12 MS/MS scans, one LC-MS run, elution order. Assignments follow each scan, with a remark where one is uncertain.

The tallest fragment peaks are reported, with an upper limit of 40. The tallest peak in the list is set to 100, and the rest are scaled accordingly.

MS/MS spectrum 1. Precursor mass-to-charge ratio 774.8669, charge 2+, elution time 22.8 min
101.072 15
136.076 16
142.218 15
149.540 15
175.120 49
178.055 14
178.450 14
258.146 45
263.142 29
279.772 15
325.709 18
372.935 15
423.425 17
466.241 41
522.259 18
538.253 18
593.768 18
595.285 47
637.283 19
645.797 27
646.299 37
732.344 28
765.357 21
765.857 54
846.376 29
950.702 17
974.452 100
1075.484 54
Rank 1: SGLSQTGANHEGAYR picked at isotope +1 (0.99)
Formula: C63H98N22O24 | Intensity explained: 77% | Cleavages seen: 8 of 14
Peak annotations: imm(Q) at 101.072, imm(Y) at 136.076, y1 at 175.120, b3 at 258.146, y4 at 466.241, y10^2 at 538.253, y11-NH3^2 at 593.768, y5 at 595.285, y12-NH3^2 at 637.283, y12^2 at 645.797, y12^2 iso1 at 646.299, y6 at 732.344, prec-H2O^2 at 765.357, prec-NH3^2 at 765.857, y7 at 846.376, y9 at 974.452, y10 at 1075.484

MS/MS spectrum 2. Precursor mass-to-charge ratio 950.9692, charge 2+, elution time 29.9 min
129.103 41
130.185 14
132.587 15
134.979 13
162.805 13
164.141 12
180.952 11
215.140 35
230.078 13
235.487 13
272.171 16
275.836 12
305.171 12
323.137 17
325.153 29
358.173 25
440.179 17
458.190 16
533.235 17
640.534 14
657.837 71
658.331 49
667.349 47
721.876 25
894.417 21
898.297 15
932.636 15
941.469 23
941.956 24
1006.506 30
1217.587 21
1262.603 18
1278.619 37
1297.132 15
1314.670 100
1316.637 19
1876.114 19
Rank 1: EVNDKPPNPNQPPSNPR picked at isotope +1 (0.90)
Formula: C80H126N26O28 | Intensity explained: 53% | Cleavages seen: 6 of 16
Peak annotations: internal-ND at 230.078, y2 at 272.171, b3-H2O at 325.153, internal-NDK at 358.173, b4-H2O at 440.179, b4 at 458.190, y12^2 at 657.837, y6 at 667.349, y13^2 at 721.876, b8 at 894.417, prec-H2O^2 at 941.469, prec-NH3^2 at 941.956, y9 at 1006.506, y11 at 1217.587, y12 at 1314.670

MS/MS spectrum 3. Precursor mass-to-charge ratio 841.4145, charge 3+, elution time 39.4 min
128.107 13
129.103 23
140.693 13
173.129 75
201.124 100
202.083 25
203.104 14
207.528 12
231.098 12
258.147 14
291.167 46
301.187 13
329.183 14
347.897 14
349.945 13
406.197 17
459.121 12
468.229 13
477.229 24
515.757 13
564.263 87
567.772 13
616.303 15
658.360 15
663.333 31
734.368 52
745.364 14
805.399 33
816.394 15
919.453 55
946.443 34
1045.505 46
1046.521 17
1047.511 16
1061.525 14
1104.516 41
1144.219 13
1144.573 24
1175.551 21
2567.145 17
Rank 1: VTGAASSKDEVVSNAGQNAAVSADGSK picked at isotope +2 (0.99)
Formula: C101H170N32O43 | Intensity explained: 76% | Cleavages seen: 18 of 26
Peak annotations: y1-H2O at 129.103, a2 at 173.129, b2 at 201.124, internal-SN at 202.083, b3 at 258.147, y3 at 291.167, a4 at 301.187, b4 at 329.183, y4 at 406.197, y5 at 477.229, y6 at 564.263, b13^2 at 616.303, y7 at 663.333, y8 at 734.368, y9 at 805.399, y10 at 919.453, b10 at 946.443, b11 at 1045.505, y11 at 1047.511, y12 at 1104.516, b12 at 1144.573, y13 at 1175.551

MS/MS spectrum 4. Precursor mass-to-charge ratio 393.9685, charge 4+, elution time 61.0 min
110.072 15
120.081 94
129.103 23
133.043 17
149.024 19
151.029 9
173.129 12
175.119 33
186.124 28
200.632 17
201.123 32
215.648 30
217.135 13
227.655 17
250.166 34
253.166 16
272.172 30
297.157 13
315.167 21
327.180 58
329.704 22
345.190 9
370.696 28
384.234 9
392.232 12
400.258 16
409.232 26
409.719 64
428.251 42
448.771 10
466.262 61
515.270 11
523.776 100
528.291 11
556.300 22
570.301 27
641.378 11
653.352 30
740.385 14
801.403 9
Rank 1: LRNEGFLSPFHPR picked at isotope +3 (0.90)
Formula: C72H108N22O18 | Intensity explained: 38% | Cleavages seen: 8 of 12
Peak annotations: imm(H) at 110.072, imm(F) at 120.081, y1 at 175.119, b2-NH3 at 253.166, y2 at 272.172, y5^2 at 327.180, y6^2 at 370.696, b3 at 384.234, y3 at 409.232, y4 at 556.300, b5 at 570.301, y5 at 653.352, y6 at 740.385

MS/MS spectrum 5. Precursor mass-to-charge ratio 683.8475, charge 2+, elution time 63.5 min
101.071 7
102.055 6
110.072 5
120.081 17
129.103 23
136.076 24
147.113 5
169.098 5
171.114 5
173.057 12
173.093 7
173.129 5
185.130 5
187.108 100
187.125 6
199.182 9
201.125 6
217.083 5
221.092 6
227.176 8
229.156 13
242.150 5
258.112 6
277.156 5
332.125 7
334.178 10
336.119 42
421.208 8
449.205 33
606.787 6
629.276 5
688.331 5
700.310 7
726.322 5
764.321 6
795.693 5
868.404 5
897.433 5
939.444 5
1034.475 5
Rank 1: AADLEEAPAAVAAPA (0.85)
Formula: C59H95N15O22 | Intensity explained: 32% | Cleavages seen: 6 of 14
Peak annotations: imm(E) at 102.055, y2-H2O at 169.098, y2 at 187.108, internal-AAV at 242.150, b3 at 258.112, b6 at 629.276, b7 at 700.310, b9 at 868.404, b10 at 939.444

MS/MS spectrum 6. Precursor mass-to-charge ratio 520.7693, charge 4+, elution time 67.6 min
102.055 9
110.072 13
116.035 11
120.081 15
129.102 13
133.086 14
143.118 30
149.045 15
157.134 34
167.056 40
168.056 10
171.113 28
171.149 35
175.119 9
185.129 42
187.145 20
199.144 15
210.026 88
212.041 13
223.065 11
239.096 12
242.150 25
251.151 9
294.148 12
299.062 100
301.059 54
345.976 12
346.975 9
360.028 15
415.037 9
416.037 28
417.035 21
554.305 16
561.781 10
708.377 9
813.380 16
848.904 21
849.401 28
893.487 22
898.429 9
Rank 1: IAVVASSEEHYPELHLER picked at isotope +1 (0.90)
Formula: C92H143N25O30 | Intensity explained: 24% | Cleavages seen: 7 of 17
Peak annotations: imm(E) at 102.055, imm(H) at 110.072, a2 at 157.134, y1 at 175.119, b2 at 185.129, y4 at 554.305, y13^2 at 813.380, y14^2 at 848.904, y14^2 iso1 at 849.401, y7 at 893.487, y15^2 at 898.429

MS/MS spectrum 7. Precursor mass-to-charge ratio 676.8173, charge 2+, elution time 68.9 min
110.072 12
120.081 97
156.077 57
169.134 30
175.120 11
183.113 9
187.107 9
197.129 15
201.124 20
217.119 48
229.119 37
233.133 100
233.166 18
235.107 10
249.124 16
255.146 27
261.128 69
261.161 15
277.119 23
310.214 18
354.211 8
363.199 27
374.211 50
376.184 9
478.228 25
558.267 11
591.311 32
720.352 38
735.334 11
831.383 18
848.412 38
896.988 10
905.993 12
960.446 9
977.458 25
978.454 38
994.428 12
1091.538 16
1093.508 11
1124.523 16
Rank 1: LDFEQELDTSR (0.90)
Formula: C57H89N15O23 | Intensity explained: 37% | Cleavages seen: 8 of 10
Peak annotations: imm(F) at 120.081, y1 at 175.120, a2 at 201.124, b2 at 229.119, y3 at 363.199, b3 at 376.184, y4 at 478.228, y5 at 591.311, y6 at 720.352, y7-NH3 at 831.383, y7 at 848.412, y8 at 977.458, y9 at 1124.523

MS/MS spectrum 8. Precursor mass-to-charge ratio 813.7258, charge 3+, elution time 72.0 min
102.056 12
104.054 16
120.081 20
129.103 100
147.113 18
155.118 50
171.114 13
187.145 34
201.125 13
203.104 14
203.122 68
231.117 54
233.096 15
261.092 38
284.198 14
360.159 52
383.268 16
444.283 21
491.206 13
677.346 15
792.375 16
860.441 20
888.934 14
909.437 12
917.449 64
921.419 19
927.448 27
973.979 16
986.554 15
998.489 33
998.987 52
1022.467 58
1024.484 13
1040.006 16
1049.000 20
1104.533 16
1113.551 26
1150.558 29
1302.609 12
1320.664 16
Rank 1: no confident match

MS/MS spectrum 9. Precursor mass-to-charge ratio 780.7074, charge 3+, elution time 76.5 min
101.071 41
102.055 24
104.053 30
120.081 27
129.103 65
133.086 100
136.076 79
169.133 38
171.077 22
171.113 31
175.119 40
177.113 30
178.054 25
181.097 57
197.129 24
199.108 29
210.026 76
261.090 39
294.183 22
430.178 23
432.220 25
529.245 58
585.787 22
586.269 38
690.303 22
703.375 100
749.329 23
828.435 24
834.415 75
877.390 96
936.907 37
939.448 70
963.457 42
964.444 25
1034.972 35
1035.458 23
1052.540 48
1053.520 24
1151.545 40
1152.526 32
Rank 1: TTSSLSQDPTGEEKVM(ox)QVTER picked at isotope +1 (0.40)
Peak annotations: imm(Q) at 101.071, imm(E) at 102.055, imm(M) at 104.053, y1 at 175.119

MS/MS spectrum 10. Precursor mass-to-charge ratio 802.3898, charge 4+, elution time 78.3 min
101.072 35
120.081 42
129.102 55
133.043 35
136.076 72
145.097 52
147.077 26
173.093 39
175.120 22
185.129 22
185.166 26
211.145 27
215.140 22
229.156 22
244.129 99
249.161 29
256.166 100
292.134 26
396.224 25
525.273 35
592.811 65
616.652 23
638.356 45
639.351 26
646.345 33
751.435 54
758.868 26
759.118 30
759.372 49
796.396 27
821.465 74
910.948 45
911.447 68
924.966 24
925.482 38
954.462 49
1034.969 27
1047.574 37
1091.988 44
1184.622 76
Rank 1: TAPGLQ(deam)EILVDC(cam)SGGDADEKTPESAFVNKR picked at isotope +1 (0.70) or TAPGLQEILVDC(cam)SGGDADEKTPESAFVNKR picked at isotope +2 (0.20)
Peak annotations, taking the likeliest candidate: imm(F) at 120.081, imm(C(cam)) at 133.043, a2 at 145.097, b2 at 173.093, y1 at 175.120, y28^4 at 759.118, y28^4 iso1 at 759.372, y7 at 821.465, y17^2 at 910.948, y17^2 iso1 at 911.447, y18^2 at 954.462, y20^2 at 1091.988

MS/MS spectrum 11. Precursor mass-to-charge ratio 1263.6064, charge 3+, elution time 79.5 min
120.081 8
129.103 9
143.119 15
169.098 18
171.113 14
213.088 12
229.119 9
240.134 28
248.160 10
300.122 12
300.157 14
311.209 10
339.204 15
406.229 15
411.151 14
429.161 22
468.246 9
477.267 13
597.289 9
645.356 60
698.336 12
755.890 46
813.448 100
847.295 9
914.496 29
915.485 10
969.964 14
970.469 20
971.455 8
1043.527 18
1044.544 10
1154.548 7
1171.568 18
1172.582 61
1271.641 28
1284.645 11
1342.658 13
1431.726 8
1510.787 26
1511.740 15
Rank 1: AVELDETKDGILFSDDTPDSEPAAVEETPAPAAGTTK picked at isotope +1 (0.90)
Formula: C162H255N39O65 | Intensity explained: 85% | Cleavages seen: 16 of 36
Peak annotations: imm(F) at 120.081, y1-H2O at 129.103, a2 at 143.119, internal-PA at 169.098, b2 at 171.113, internal-PD at 213.088, internal-VE at 229.119, internal-PAA at 240.134, y2 at 248.160, b3 at 300.157, internal-PAAV at 339.204, y4 at 406.229, internal-DDTP at 429.161, internal-PAAVE at 468.246, y5 at 477.267, internal-PAAVEE at 597.289, y7 at 645.356, y16^2 at 755.890, y9 at 813.448, y10 at 914.496, y20^2 at 969.964, y20^2 iso1 at 970.469, y11 at 1043.527, b11-NH3 at 1154.548, b11 at 1171.568, y12 at 1172.582, y13 at 1271.641, b12 at 1284.645, b13 at 1431.726, y16 at 1510.787

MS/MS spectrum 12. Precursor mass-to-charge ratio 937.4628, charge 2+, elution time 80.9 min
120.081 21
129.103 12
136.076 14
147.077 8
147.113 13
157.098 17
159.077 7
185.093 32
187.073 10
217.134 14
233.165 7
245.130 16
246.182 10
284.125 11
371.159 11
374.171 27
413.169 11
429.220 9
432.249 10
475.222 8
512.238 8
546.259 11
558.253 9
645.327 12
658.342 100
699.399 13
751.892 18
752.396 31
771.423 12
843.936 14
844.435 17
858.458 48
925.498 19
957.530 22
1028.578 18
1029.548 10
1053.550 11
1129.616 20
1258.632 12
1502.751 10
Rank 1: DAPSPFETAVSIPEGEVK picked at isotope +1 (0.99)
Formula: C83H129N19O30 | Intensity explained: 82% | Cleavages seen: 12 of 17
Peak annotations: imm(F) at 120.081, y1-H2O at 129.103, y1 at 147.113, internal-PS-CO at 157.098, a2 at 159.077, internal-PS at 185.093, b2 at 187.073, internal-PF-CO at 217.134, internal-PF at 245.130, y2 at 246.182, b3 at 284.125, b4 at 371.159, internal-PFE at 374.171, internal-PEGE at 413.169, y4 at 432.249, internal-PFET at 475.222, internal-PEGEV at 512.238, internal-PFETA at 546.259, internal-PFETAV at 645.327, y6 at 658.342, y14^2 at 751.892, y14^2 iso1 at 752.396, y7 at 771.423, y16^2 at 843.936, y16^2 iso1 at 844.435, y8 at 858.458, y9 at 957.530, y10 at 1028.578, y11 at 1129.616

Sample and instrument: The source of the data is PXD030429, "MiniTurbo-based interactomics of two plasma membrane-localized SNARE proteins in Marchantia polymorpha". Source organism: Marchantia polymorpha. Proteolytic enzyme: trypsin. Fragment spectra were generated by HCD and measured on Q Exactive.